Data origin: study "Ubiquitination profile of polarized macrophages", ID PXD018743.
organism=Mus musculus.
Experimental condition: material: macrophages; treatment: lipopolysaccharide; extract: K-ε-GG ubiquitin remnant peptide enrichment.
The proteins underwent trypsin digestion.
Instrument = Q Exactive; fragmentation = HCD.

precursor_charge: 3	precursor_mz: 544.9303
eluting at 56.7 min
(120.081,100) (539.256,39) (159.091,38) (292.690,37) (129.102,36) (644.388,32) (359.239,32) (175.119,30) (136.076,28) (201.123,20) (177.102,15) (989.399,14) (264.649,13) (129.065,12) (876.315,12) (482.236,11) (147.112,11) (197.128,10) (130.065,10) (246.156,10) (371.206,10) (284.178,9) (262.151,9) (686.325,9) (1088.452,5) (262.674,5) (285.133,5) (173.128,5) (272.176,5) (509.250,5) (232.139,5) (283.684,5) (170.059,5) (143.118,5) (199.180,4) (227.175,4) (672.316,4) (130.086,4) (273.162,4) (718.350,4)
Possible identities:
1. GADK[+114.0429]C[+57.0215]DDLVWIAR [99%]
PTMs: a diglycine remnant of ubiquitin on K4 and carbamidomethylation on C5
Formula: C69H109N21O23S
Share of listed intensity explained: 40%
Observed mass: 1631.769 Da
Marked peaks:
129.07: b2
159.09: imm. W
175.12: y1
246.16: y2
264.65: y4-NH3 2+
273.16: y4 2+
359.24: y3
371.21: int. WIA
539.26: p-NH3 3+
644.39: y5
876.32: b7
989.40: b8